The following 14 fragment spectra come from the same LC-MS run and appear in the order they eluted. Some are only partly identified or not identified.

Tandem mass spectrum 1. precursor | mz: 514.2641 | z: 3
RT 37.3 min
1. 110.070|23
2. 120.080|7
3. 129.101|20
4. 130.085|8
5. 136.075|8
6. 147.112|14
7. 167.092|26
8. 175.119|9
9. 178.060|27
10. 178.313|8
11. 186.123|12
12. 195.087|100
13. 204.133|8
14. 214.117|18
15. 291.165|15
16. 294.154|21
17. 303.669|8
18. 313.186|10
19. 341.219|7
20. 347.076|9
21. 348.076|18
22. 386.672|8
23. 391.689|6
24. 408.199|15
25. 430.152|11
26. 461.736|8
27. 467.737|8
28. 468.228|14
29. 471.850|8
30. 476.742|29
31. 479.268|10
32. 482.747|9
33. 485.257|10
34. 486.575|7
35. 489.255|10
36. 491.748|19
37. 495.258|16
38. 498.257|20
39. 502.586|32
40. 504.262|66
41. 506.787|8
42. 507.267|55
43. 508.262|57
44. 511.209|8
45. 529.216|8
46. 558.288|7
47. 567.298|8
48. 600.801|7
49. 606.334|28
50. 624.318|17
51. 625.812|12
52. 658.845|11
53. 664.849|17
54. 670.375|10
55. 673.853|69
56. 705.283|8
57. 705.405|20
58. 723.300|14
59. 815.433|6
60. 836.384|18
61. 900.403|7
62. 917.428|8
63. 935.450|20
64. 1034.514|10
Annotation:
m/z 147.112: y1
m/z 204.133: y2
m/z 291.165: y3
m/z 430.152: y4
m/z 529.216: y5
m/z 723.300: y7
m/z 836.384: y8
m/z 935.450: y9
m/z 468.228: y9++
m/z 1034.514: y10
m/z 567.298: y11++
m/z 624.318: y12++
m/z 673.853: y13++
m/z 495.258: y14+++
m/z 195.087: b2
m/z 294.154: b3
m/z 408.199: b4
m/z 507.267: b5
m/z 606.334: b6
m/z 303.669: b6++
m/z 705.405: b7
m/z 506.787: b10++
m/z 625.812: b12++
m/z 129.101: y1-H2O
m/z 130.085: y1-NH3
m/z 186.123: y2-H2O
m/z 511.209: y5-H2O
m/z 705.283: y7-H2O
m/z 917.428: y9-H2O
m/z 558.288: y11-H2O++
m/z 664.849: y13-H2O++
m/z 489.255: b5-H2O
m/z 167.092: a2
m/z 479.268: a5
m/z 508.262: p-H2O+++
m/z 214.117: VN internal
m/z 313.186: VNV internal
m/z 110.070: imm. H
Top hit: GHVNVVVIGHVDSGK with an aluminium ion in place of three protons (+23.958 Da) (unlocalised)
Probability: 90%

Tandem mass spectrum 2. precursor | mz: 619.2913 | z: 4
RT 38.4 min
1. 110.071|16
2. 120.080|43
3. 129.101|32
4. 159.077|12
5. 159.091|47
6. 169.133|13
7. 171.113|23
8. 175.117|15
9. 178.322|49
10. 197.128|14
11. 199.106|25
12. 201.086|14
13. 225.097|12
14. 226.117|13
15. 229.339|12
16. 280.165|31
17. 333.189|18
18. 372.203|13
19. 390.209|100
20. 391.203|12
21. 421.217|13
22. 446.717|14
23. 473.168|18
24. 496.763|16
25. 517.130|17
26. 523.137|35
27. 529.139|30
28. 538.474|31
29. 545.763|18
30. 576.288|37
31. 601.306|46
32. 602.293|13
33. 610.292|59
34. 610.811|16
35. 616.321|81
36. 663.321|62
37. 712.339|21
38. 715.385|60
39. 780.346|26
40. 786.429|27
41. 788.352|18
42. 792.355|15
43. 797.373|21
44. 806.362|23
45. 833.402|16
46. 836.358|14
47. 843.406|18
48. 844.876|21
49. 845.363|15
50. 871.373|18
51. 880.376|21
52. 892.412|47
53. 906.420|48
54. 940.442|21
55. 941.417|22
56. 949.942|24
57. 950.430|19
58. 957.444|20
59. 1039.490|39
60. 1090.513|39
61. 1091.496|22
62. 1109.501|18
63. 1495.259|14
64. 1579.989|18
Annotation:
m/z 175.117: y1
m/z 333.189: y3
m/z 390.209: y4
m/z 576.288: y5
m/z 663.321: y6
m/z 792.355: y7
m/z 950.430: y9
m/z 780.346: y15++
m/z 844.876: y16++
m/z 880.376: y17++
m/z 616.321: b5
m/z 715.385: b6
m/z 786.429: b7
m/z 712.339: b13++
m/z 906.420: b17++
m/z 949.942: b18++
m/z 372.203: y4-H2O
m/z 836.358: y16-NH3++
m/z 871.373: y17-H2O++
m/z 797.373: b15-H2O++
m/z 941.417: b18-NH3++
m/z 159.077: SA internal
m/z 171.113: AV internal
m/z 201.086: AE internal
m/z 226.117: QP internal
m/z 110.071: imm. H
m/z 159.091: imm. W
Top hit: RQPYAVAEN[+0.9840]AGHQTSAESWGTGR
Probability: 75%
Alternatives: RQPYAVAENAGHQ[+0.9840]TSAESWGTGR 20%
The doubt is over which residue is modified.

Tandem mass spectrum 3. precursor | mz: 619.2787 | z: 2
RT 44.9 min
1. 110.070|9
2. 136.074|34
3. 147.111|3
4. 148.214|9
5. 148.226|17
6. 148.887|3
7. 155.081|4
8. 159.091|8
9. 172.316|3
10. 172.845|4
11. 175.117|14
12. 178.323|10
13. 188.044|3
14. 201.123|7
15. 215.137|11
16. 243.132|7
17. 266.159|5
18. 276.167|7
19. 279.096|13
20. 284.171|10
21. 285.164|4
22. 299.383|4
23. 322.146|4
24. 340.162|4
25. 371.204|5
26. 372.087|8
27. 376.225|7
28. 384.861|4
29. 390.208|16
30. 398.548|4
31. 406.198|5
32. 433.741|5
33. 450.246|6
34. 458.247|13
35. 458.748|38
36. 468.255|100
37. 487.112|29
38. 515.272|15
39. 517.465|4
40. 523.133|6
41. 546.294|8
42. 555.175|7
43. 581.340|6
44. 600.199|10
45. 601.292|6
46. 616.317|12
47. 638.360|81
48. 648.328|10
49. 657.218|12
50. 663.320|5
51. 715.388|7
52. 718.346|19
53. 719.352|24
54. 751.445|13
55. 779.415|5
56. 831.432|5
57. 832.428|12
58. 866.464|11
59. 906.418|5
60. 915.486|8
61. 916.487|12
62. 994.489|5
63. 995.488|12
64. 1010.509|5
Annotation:
m/z 147.111: y1
m/z 284.171: y2
m/z 371.204: y3
m/z 468.255: y4
m/z 581.340: y5
m/z 638.360: y6
m/z 751.445: y7
m/z 376.225: y7++
m/z 866.464: y8
m/z 433.741: y8++
m/z 515.272: y9++
m/z 372.087: b3
m/z 487.112: b4
m/z 600.199: b5
m/z 657.218: b6
m/z 266.159: y2-H2O
m/z 450.246: y4-H2O
m/z 279.096: YD internal
m/z 110.070: imm. H
m/z 136.074: imm. Y
Top hit: GC[+47.9847]YDIGLPSHK
Probability: 90%
Share of listed intensity explained: 50%
Bond coverage: 9 of 10

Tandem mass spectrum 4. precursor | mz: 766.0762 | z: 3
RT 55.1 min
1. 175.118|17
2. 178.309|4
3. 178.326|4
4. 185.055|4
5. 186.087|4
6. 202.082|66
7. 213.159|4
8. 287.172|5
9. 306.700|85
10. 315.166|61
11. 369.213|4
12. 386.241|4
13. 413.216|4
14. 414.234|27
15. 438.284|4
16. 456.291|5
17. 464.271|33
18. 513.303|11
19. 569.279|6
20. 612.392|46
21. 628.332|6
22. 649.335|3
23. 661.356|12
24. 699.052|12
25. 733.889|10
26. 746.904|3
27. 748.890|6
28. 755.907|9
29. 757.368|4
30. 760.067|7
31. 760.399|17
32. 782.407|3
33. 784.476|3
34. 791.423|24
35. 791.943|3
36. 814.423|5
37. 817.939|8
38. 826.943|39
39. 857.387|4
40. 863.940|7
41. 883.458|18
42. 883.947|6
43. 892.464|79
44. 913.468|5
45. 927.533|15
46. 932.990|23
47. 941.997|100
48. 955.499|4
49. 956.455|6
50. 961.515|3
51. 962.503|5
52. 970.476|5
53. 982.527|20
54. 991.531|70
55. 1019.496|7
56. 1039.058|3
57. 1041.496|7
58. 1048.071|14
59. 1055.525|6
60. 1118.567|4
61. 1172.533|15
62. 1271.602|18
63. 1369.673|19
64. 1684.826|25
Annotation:
m/z 175.118: y1
m/z 612.392: y5
m/z 306.700: y5++
m/z 927.533: y8
m/z 464.271: y8++
m/z 755.907: y13++
m/z 791.423: y14++
m/z 826.943: y15++
m/z 892.464: y16++
m/z 941.997: y17++
m/z 991.531: y18++
m/z 661.356: y18+++
m/z 1048.071: y19++
m/z 699.052: y19+++
m/z 202.082: b2
m/z 315.166: b3
m/z 414.234: b4
m/z 513.303: b5
m/z 1684.826: b16
m/z 746.904: y13-H2O++
m/z 817.939: y15-H2O++
m/z 883.458: y16-H2O++
m/z 883.947: y16-NH3++
m/z 932.990: y17-H2O++
m/z 982.527: y18-H2O++
m/z 1039.058: y19-H2O++
m/z 185.055: b2-NH3
m/z 287.172: a3
m/z 386.241: a4
m/z 760.067: p-H2O+++
m/z 760.399: p-NH3+++
m/z 213.159: IV internal
m/z 438.284: PALR internal
Top hit: SNIVVMAATNRPN[+0.9840]SIDPALRR
Probability: 90%
Share of listed intensity explained: 82%
Bond coverage: 10 of 20

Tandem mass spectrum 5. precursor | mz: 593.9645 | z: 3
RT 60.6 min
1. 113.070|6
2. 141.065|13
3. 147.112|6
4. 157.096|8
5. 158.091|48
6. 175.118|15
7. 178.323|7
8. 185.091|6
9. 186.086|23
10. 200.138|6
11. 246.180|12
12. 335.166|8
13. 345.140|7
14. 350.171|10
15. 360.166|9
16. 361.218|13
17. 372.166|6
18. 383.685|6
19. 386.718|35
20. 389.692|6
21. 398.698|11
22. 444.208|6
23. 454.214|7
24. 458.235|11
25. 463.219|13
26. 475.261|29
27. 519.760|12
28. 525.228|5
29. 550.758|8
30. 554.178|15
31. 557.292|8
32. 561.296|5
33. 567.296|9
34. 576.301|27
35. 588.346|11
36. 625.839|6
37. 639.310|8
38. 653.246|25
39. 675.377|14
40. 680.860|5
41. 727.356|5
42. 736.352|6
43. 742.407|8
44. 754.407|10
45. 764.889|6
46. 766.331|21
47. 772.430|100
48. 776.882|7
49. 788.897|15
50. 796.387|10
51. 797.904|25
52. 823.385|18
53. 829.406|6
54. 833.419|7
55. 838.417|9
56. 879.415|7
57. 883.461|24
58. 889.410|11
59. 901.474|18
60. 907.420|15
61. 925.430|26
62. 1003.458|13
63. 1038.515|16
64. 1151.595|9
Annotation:
m/z 175.118: y1
m/z 361.218: y3
m/z 475.261: y4
m/z 588.346: y5
m/z 675.377: y6
m/z 772.430: y7
m/z 386.718: y7++
m/z 925.430: y8
m/z 463.219: y8++
m/z 1038.515: y9
m/z 519.760: y9++
m/z 1151.595: y10
m/z 576.301: y10++
m/z 625.839: y11++
m/z 797.904: y14++
m/z 833.419: y15++
m/z 186.086: b2
m/z 458.235: y4-NH3
m/z 907.420: y8-H2O
m/z 454.214: y8-H2O++
m/z 567.296: y10-H2O++
m/z 680.860: y12-H2O++
m/z 788.897: y14-H2O++
m/z 158.091: a2
m/z 157.096: PS-CO internal
m/z 185.091: PS internal
m/z 345.140: SEQ internal
m/z 444.208: SEQV internal
Top hit: NASEQVLIEPSINSVR and an aluminium ion in place of three protons (+23.958 Da), position not fixed by the fragments
Probability: 90%

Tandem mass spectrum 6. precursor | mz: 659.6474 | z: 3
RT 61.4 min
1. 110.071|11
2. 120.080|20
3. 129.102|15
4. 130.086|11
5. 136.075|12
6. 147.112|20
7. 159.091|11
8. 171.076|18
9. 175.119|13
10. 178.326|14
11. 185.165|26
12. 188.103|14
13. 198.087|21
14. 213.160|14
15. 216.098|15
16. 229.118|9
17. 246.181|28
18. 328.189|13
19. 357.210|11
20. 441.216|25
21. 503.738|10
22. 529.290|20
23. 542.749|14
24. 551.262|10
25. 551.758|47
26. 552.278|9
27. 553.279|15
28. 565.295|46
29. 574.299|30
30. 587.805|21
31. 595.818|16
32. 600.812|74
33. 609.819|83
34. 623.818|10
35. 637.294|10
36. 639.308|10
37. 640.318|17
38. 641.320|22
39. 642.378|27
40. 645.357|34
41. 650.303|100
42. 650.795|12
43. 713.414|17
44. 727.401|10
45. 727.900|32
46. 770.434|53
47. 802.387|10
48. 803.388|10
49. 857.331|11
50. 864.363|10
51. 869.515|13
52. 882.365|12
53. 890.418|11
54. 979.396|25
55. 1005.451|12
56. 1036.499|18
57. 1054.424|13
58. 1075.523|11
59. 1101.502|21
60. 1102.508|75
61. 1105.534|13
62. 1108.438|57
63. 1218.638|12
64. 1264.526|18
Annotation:
m/z 175.119: y1
m/z 979.396: y7
m/z 1108.438: y8
m/z 1264.526: y10
m/z 529.290: b4
m/z 642.378: b5
m/z 713.414: b6
m/z 357.210: b6++
m/z 770.434: b7
m/z 637.294: y5-NH3
m/z 864.363: y6-H2O
m/z 136.075: imm. Y
Top hit: RMLQLAGVED[-18.0106]C[+125.0477]YTQSR
Probability: 55%
Alternatives: RMLQLAGVEDC[+125.0477]YT[-18.0106]QSR 20%; RMLQLAGVEDC[+125.0477]YTQS[-18.0106]R 10%
The doubt is over which residue is modified.

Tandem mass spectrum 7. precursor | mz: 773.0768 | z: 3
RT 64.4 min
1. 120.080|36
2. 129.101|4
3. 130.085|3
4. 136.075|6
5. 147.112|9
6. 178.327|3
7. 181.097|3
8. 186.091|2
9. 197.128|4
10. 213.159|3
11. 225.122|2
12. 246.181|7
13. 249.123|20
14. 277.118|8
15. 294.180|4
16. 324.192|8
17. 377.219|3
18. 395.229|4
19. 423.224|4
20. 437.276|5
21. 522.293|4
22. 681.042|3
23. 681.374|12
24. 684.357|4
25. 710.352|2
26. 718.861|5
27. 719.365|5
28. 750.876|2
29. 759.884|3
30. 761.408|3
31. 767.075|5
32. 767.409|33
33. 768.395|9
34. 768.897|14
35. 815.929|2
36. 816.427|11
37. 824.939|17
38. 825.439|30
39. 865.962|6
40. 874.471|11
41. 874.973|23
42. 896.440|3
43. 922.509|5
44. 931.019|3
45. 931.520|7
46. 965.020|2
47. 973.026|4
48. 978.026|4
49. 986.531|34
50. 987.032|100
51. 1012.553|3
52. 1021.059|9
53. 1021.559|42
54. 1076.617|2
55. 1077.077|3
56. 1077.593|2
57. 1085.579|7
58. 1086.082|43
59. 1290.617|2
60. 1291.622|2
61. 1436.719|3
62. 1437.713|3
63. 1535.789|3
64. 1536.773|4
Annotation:
m/z 147.112: y1
m/z 246.181: y2
m/z 684.357: y6
m/z 896.440: y8
m/z 1436.719: y13
m/z 718.861: y13++
m/z 1535.789: y14
m/z 768.395: y14++
m/z 824.939: y15++
m/z 874.471: y16++
m/z 931.019: y17++
m/z 1021.059: y19++
m/z 681.042: y19+++
m/z 1085.579: y20++
m/z 277.118: b2
m/z 129.101: y1-H2O
m/z 130.085: y1-NH3
m/z 1291.622: y12-NH3
m/z 710.352: y13-NH3++
m/z 759.884: y14-NH3++
m/z 815.929: y15-H2O++
m/z 816.427: y15-NH3++
m/z 865.962: y16-NH3++
m/z 922.509: y17-NH3++
m/z 1012.553: y19-NH3++
m/z 1077.077: y20-NH3++
m/z 249.123: a2
m/z 767.075: p-H2O+++
m/z 767.409: p-NH3+++
m/z 294.180: PT[-18.0106]L internal
m/z 423.224: EPT[-18.0106]L internal
m/z 120.080: imm. F
m/z 136.075: imm. Y
m/z 719.365: y13++ 13C
m/z 768.897: y14++ 13C
m/z 825.439: y15++ 13C
m/z 874.973: y16++ 13C
m/z 1437.713: y13 13C
Top hit: FEPT[-18.0106]LVIVQQGARPDSSTYVK
Probability: 85%
Share of listed intensity explained: 52%
Bond coverage: 11 of 20

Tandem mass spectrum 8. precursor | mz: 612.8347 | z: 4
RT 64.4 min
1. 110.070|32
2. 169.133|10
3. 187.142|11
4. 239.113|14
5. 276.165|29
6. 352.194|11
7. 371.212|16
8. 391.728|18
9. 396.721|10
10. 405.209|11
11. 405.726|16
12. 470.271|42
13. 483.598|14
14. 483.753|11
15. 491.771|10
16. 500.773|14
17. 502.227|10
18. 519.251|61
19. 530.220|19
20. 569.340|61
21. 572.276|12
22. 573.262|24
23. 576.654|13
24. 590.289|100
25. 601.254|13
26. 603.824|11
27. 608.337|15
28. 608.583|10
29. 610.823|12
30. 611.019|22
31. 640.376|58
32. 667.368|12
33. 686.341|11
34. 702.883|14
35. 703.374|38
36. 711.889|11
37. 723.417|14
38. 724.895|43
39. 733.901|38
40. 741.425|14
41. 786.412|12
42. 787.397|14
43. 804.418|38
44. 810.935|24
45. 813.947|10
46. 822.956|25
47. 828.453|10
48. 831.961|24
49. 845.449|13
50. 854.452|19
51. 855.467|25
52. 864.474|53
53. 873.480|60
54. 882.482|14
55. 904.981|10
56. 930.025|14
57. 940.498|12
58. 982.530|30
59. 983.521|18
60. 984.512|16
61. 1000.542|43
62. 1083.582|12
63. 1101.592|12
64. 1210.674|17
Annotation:
m/z 276.165: y2
m/z 405.209: y3
m/z 519.251: y4
m/z 590.289: y5
m/z 703.374: y6
m/z 352.194: y6++
m/z 804.418: y7
m/z 1000.542: y9
m/z 500.773: y9++
m/z 1083.582: y10
m/z 610.823: y11++
m/z 667.368: y12++
m/z 810.935: y15++
m/z 854.452: y16++
m/z 904.981: y17++
m/z 940.498: y18++
m/z 470.271: b4
m/z 569.340: b5
m/z 640.376: b6
m/z 741.425: b7
m/z 371.212: b7++
m/z 828.453: b8
m/z 724.895: b14++
m/z 483.598: b14+++
m/z 822.956: b16++
m/z 873.480: b17++
m/z 930.025: b18++
m/z 502.227: y4-NH3
m/z 572.276: y5-H2O
m/z 573.262: y5-NH3
m/z 686.341: y6-NH3
m/z 786.412: y7-H2O
m/z 787.397: y7-NH3
m/z 982.530: y9-H2O
m/z 983.521: y9-NH3
m/z 491.771: y9-H2O++
m/z 845.449: y16-H2O++
m/z 723.417: b7-H2O
m/z 405.726: b8-H2O++
m/z 984.512: b10-H2O
m/z 1210.674: b12-H2O
m/z 813.947: b16-H2O++
m/z 864.474: b17-H2O++
m/z 608.337: p-H2O++++
m/z 608.583: p-NH3++++
m/z 110.070: imm. H
Top hit: DRVVVATSSSLLHT[-18.0106]PVTLANETR
Probability: 65%
Alternatives: DRVVVATSSS[-18.0106]LLHTPVTLANETR 10%; DRVVVATSS[-18.0106]SLLHTPVTLANETR 10%
The doubt is over which residue is modified.

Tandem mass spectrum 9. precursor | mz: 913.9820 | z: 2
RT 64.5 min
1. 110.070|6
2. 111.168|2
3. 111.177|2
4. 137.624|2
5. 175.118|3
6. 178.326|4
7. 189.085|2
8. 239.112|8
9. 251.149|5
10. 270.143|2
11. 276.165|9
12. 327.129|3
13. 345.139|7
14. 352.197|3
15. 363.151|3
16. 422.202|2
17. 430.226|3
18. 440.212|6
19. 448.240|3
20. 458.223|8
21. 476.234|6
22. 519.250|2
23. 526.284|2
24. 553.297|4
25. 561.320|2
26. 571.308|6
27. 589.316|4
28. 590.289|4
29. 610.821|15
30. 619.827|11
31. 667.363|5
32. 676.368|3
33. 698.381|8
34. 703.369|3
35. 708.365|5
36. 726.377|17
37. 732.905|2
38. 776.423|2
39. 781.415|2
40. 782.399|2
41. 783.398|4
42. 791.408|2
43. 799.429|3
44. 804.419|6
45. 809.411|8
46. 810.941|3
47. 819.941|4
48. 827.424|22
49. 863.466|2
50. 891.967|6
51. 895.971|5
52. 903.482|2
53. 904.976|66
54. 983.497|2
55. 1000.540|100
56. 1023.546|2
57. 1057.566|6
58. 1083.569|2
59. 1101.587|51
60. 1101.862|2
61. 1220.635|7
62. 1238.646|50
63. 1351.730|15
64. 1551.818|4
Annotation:
m/z 175.118: y1
m/z 276.165: y2
m/z 519.250: y4
m/z 590.289: y5
m/z 703.369: y6
m/z 804.419: y7
m/z 903.482: y8
m/z 1000.540: y9
m/z 1101.587: y10
m/z 1238.646: y11
m/z 619.827: y11++
m/z 1351.730: y12
m/z 676.368: y12++
m/z 732.905: y13++
m/z 776.423: y14++
m/z 819.941: y15++
m/z 863.466: y16++
m/z 189.085: b2
m/z 363.151: b4
m/z 476.234: b5
m/z 589.316: b6
m/z 726.377: b7
m/z 827.424: b8
m/z 1023.546: b10
m/z 1083.569: y10-H2O
m/z 1220.635: y11-H2O
m/z 610.821: y11-H2O++
m/z 667.363: y12-H2O++
m/z 810.941: y15-H2O++
m/z 345.139: b4-H2O
m/z 458.223: b5-H2O
m/z 571.308: b6-H2O
m/z 708.365: b7-H2O
m/z 809.411: b8-H2O
m/z 448.240: a5
m/z 561.320: a6
m/z 698.381: a7
m/z 799.429: a8
m/z 904.976: p-H2O++
m/z 239.112: HT internal
m/z 251.149: LH internal
m/z 352.197: LHT internal
m/z 110.070: imm. H
Top hit: TSSSLLHTPVTLANETR
Probability: 99%
Share of listed intensity explained: 89%
Bond coverage: 15 of 16

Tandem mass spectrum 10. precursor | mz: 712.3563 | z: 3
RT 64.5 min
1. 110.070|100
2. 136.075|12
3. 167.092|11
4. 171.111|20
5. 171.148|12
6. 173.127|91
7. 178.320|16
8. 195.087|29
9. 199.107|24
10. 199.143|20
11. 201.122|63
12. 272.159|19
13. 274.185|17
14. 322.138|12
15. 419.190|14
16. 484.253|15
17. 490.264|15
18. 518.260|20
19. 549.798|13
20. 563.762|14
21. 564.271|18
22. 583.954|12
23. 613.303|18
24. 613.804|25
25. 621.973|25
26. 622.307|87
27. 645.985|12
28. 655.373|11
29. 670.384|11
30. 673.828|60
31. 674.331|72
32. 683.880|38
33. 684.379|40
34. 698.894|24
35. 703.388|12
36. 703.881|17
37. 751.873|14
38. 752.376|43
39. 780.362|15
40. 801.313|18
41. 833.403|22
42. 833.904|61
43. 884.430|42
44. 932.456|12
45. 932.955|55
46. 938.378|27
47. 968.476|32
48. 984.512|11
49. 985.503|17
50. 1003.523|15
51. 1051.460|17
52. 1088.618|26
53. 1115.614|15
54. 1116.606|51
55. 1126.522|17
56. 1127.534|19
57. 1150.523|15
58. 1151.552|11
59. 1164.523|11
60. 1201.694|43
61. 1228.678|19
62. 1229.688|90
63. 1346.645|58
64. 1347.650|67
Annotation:
m/z 801.313: y6
m/z 938.378: y7
m/z 1051.460: y8
m/z 1150.523: y9
m/z 1346.645: y11
m/z 673.828: y11++
m/z 751.873: y13++
m/z 833.403: y14++
m/z 932.456: y16++
m/z 621.973: y16+++
m/z 201.122: b2
m/z 272.159: b3
m/z 173.127: a2
m/z 322.138: TYG internal
m/z 419.190: PTYG internal
m/z 518.260: PTYGV internal
m/z 110.070: imm. H
m/z 136.075: imm. Y
m/z 674.331: y11++ 13C
m/z 1347.650: y11 13C
Top hit: SIAPTYGVPVVLHSDH[+15.9949]C[+125.0477]AK
Probability: 60%

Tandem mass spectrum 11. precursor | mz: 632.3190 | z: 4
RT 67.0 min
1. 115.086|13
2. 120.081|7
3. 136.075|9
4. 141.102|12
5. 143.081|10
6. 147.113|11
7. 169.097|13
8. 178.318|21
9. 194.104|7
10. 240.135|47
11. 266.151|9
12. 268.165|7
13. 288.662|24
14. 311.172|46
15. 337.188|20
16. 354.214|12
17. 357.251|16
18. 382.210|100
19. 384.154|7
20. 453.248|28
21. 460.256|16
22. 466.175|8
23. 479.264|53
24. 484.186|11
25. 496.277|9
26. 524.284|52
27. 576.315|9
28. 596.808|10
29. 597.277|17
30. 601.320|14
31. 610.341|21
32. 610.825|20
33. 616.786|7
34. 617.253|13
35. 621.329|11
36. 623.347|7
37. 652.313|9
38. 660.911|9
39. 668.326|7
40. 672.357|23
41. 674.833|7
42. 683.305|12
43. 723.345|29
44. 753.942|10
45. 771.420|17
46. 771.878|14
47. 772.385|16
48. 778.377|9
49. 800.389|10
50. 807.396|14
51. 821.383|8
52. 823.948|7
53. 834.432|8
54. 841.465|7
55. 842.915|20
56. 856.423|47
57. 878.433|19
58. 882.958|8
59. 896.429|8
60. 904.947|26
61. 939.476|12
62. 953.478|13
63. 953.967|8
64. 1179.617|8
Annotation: no ion series assigned
Top hit: unassigned

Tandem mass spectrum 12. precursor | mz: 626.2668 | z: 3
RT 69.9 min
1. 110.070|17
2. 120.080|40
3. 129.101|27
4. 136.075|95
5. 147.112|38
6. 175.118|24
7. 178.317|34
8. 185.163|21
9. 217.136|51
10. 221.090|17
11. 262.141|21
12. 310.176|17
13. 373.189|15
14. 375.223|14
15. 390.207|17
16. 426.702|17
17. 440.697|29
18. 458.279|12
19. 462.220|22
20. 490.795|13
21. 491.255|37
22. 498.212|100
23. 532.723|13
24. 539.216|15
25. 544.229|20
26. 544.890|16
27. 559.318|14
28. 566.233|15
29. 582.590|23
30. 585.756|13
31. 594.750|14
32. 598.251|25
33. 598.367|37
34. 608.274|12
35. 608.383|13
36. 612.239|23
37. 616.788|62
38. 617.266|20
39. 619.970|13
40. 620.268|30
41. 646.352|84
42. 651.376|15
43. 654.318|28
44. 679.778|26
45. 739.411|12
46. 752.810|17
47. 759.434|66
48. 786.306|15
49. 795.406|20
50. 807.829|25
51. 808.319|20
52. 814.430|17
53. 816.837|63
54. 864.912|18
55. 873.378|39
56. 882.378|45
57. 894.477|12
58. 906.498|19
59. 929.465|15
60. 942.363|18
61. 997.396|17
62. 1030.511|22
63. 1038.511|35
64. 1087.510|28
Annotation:
m/z 175.118: y1
m/z 390.207: y3
m/z 491.255: y4
m/z 654.318: y5
m/z 882.378: y6
m/z 997.396: y7
m/z 752.810: y12++
m/z 816.837: y13++
m/z 544.890: y13+++
m/z 873.378: y14++
m/z 373.189: b3
m/z 807.829: y13-H2O++
m/z 808.319: y13-NH3++
m/z 217.136: a2
m/z 620.268: p-H2O+++
m/z 136.075: imm. Y
Top hit: MLQLAGVEDC[+125.0477]YTQSR, carrying a calcium ion in place of two protons (+37.947 Da) at an undetermined site
Probability: 90%

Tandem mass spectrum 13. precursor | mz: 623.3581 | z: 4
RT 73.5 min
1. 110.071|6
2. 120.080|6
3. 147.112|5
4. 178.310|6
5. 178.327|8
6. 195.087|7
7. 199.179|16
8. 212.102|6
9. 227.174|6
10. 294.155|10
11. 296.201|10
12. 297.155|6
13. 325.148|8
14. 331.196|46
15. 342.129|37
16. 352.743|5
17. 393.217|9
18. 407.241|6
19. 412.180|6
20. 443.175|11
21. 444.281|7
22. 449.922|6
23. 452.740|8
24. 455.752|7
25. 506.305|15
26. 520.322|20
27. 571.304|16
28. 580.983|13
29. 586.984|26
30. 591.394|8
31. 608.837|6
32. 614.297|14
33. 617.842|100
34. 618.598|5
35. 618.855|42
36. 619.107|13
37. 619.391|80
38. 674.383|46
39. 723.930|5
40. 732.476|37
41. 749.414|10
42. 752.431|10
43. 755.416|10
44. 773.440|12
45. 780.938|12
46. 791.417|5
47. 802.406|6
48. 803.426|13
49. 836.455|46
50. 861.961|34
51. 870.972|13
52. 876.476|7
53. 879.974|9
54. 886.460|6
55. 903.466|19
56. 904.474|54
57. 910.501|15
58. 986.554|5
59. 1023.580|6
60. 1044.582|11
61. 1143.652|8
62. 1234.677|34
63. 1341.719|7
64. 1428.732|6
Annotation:
m/z 147.112: y1
m/z 331.196: y3
m/z 444.281: y4
m/z 773.440: y7
m/z 910.501: y8
m/z 455.752: y8++
m/z 1023.580: y9
m/z 1234.677: y11
m/z 617.842: y11++
m/z 674.383: y12++
m/z 449.922: y12+++
m/z 752.431: y14++
m/z 780.938: y15++
m/z 836.455: y16++
m/z 879.974: y17++
m/z 586.984: y17+++
m/z 755.416: y22+++
m/z 227.174: b2
m/z 520.322: b5
m/z 619.391: b6
m/z 732.476: b7
m/z 1044.582: b11
m/z 1143.652: b12
m/z 608.837: y11-H2O++
m/z 870.972: y17-H2O++
m/z 199.179: a2
m/z 591.394: a6
m/z 618.855: p-H2O++++
m/z 195.087: GH internal
m/z 212.102: PN internal
m/z 294.155: GHV internal
m/z 325.148: Q[-17.0265]GGV internal
m/z 407.241: LGHV internal
m/z 110.071: imm. H
m/z 619.107: p-H2O++++ 13C
Top hit: LLGHVVISQ[-17.0265]GGVLPNIHSELLPSK
Probability: 75%

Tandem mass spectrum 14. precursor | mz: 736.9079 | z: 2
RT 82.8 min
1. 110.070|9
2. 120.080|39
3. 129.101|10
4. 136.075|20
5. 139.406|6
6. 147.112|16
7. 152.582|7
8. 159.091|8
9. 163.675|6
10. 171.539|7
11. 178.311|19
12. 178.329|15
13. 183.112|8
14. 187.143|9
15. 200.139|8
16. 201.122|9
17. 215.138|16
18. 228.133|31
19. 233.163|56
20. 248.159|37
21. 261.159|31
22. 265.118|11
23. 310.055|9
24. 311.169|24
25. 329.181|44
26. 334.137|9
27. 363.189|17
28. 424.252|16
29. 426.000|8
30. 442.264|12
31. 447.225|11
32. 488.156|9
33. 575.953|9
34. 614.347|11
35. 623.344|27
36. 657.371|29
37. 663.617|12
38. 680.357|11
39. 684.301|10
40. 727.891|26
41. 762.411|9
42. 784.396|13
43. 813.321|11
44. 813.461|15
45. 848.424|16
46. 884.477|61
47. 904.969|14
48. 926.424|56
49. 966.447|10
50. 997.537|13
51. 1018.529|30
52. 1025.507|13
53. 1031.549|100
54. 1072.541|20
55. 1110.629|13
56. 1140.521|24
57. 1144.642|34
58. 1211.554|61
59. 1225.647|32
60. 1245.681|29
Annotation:
m/z 147.112: y1
m/z 248.159: y2
m/z 363.189: y3
m/z 813.461: y7
m/z 1031.549: y9
m/z 1144.642: y10
m/z 1245.681: y11
m/z 623.344: y11++
m/z 680.357: y12++
m/z 228.133: b2
m/z 329.181: b3
m/z 442.264: b4
m/z 884.477: b8
m/z 997.537: b9
m/z 1110.629: b10
m/z 1225.647: b11
m/z 129.101: y1-H2O
m/z 614.347: y11-H2O++
m/z 311.169: b3-H2O
m/z 424.252: b4-H2O
m/z 200.139: a2
m/z 727.891: p-H2O++
m/z 187.143: TI-CO internal
m/z 215.138: TI internal
m/z 233.163: IF-CO internal
m/z 261.159: IF internal
m/z 110.070: imm. H
m/z 120.080: imm. F
Top hit: INTIFASHLIDTK
Probability: 99%
Share of listed intensity explained: 60%
Bond coverage: 10 of 12

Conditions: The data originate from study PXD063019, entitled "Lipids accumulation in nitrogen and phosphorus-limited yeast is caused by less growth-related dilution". The study's record names Yarrowia lipolytica and Rhodotorula toruloides. Experimental condition: strain: IFO0880; material: cells; method: label-free data-dependent acquisition, Orbitrap Fusion Lumos. The proteins underwent trypsin digestion. Fragmentation mode: HCD.